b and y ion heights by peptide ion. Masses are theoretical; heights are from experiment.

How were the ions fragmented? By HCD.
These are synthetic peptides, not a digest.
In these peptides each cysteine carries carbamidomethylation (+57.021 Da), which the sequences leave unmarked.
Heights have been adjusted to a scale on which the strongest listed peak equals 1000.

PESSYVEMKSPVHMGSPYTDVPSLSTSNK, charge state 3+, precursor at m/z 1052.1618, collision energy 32
147.113|59 (y1)
227.103|247 (b2)
261.156|60 (y2)
314.135|174 (b3)
348.188|75 (y3)
401.167|72 (b4)
449.235|64 (y4)
536.267|138 (y5)
564.230|119 (b5)
649.352|28 (y6)
663.298|95 (b6)
736.348|81 (b13(2+))
792.341|88 (b7)
801.868|84 (b14(2+))
830.379|49 (b15(2+))
833.436|568 (y8)
873.895|83 (b16(2+))
910.928|106 (y17(2+))
923.382|50 (b8)
932.505|126 (y9)
1008.988|56 (y19(2+))
1047.532|57 (y10)
1051.476|36 (b9)
1052.504|1000 (y20(2+))
1111.990|76 (b20(2+))
1116.552|43 (y21(2+))
1138.509|84 (b10)
1148.579|85 (y11)
1161.525|81 (b21(2+))
1182.072|48 (y22(2+))
1246.593|67 (y23(2+))
1296.128|88 (y24(2+))
1334.630|68 (b12)
1408.695|181 (y13)
1464.691|46 (y27(2+))
1552.749|71 (y15)
1683.789|53 (y16)

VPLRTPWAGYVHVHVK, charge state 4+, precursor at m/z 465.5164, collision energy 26
147.113|72 (y1)
197.128|33 (b2)
241.658|5 (y4(2+))
246.181|45 (y2)
284.184|5 (b5(2+))
310.187|58 (y5(2+))
359.722|46 (y6(2+))
383.240|55 (y3)
425.750|5 (b7(2+))
431.568|14 (y11(3+))
441.253|560 (y7(2+))
459.919|5 (b12(3+))
461.269|13 (b8(2+))
469.764|103 (y8(2+))
482.309|77 (y4)
489.780|3 (b9(2+))
505.283|135 (y9(2+))
517.284|45 (y13(3+))
538.628|23 (b14(3+))
554.979|278 (y14(3+))
571.311|32 (b10(2+))
587.330|1000 (y15(3+))
598.322|18 (y10(2+))
619.367|135 (y5)
646.849|19 (y11(2+))
689.375|53 (b12(2+))
697.372|5 (y12(2+))
718.436|54 (y6)
738.909|5 (b13(2+))
775.423|5 (y13(2+))
807.439|55 (b14(2+))
831.965|6 (y14(2+))
880.491|30 (y15(2+))
881.499|23 (y7)
938.521|66 (y8)
978.552|5 (b9)
1009.558|28 (y9)
1141.615|26 (b10)

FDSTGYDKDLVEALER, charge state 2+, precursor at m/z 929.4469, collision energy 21
175.119|150 (y1)
488.283|151 (y4)
617.325|141 (y5)
754.883|85 (y13(2+))
786.294|111 (b7)
798.399|1000 (y14(2+))
829.478|158 (y7)
914.389|77 (b8)
944.505|157 (y8)
1029.416|92 (b9)
1072.600|126 (y9)
1187.627|89 (y10)
1241.568|73 (b11)

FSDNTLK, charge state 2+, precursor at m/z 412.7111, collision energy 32
147.113|170 (y1)
235.108|74 (b2)
260.197|196 (y2)
339.177|2 (y6(2+))
350.135|7 (b3)
361.245|124 (y3)
464.178|4 (b4)
475.287|215 (y4)
565.225|8 (b5)
590.314|325 (y5)
677.346|1000 (y6)

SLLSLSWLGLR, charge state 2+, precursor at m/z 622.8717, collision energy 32
175.119|72 (y1)
201.123|663 (b2)
288.203|23 (y2)
314.207|125 (b3)
322.698|3 (y5(2+))
345.224|169 (y3)
366.214|3 (y6(2+))
401.239|75 (b4)
422.756|10 (y7(2+))
458.309|124 (y4)
514.324|14 (b5)
522.814|8 (y9(2+))
601.356|8 (b6)
644.388|244 (y5)
731.420|771 (y6)
844.504|374 (y7)
931.536|1000 (y8)
1044.620|534 (y9)

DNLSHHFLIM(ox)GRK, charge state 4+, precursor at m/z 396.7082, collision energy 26
147.113|514 (y1)
230.077|360 (b2)
254.139|52 (y4(2+))
294.174|34 (y7(3+))
310.681|131 (y5(2+))
339.860|159 (y8(3+))
360.235|178 (y3)
367.223|97 (y6(2+))
385.547|354 (y9(3+))
414.557|1000 (y10(3+))
440.757|184 (y7(2+))
452.252|719 (y11(3+))
490.266|132 (y12(3+))
507.271|316 (y4)
577.816|150 (y9(2+))
620.355|247 (y5)
621.332|243 (y10(2+))
733.439|42 (y6)
880.507|34 (y7)

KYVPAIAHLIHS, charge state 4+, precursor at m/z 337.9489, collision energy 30
106.050|91 (y1)
235.142|57 (y4(2+))
243.109|729 (y2)
292.166|397 (b2)
303.672|525 (y5(2+))
320.187|225 (y9(3+))
339.190|527 (y6(2+))
356.193|368 (y3)
391.234|1000 (b3)
395.732|293 (y7(2+))
431.251|289 (y8(2+))
469.277|300 (y4)
479.777|111 (y9(2+))
488.287|94 (b4)
559.324|57 (b5)
606.336|261 (y5)
677.373|341 (y6)
790.457|69 (y7)
861.494|70 (y8)

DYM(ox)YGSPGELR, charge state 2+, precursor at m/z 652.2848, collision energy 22
175.119|42 (y1)
279.098|112 (b2)
286.164|11 (y5(2+))
288.203|114 (y2)
417.246|8 (y3)
426.133|818 (b3)
474.267|33 (y4)
513.240|816 (y9(2+))
571.320|774 (y5)
589.196|144 (b4)
594.771|77 (y10(2+))
646.218|119 (b5)
658.352|292 (y6)
715.373|958 (y7)
733.250|187 (b6)
878.437|1000 (y8)
1016.367|17 (b9)
1025.472|144 (y9)

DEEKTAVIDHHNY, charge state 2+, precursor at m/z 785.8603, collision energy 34
182.081|40 (y1)
245.077|931 (b2)
296.124|172 (y2)
374.119|245 (b3)
433.183|1000 (y3)
502.214|98 (b4)
569.772|39 (b10(2+))
570.242|681 (y4)
599.304|128 (y10(2+))
603.262|364 (b5)
638.302|109 (b11(2+))
663.826|71 (y11(2+))
674.299|217 (b6)
685.269|299 (y5)
695.323|83 (b12(2+))
728.347|46 (y12(2+))
773.368|128 (b7)
798.353|328 (y6)
886.452|74 (b8)
897.421|253 (y7)
968.458|370 (y8)
1001.479|116 (b9)
1069.506|575 (y9)
1138.537|275 (b10)
1197.601|91 (y10)
1275.596|24 (b11)
1326.644|45 (y11)

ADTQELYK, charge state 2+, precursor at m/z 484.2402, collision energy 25
147.113|728 (y1)
187.071|558 (b2)
310.176|417 (y2)
391.208|464 (y6(2+))
448.722|123 (y7(2+))
552.303|416 (y4)
680.361|440 (y5)
781.409|1000 (y6)
896.436|271 (y7)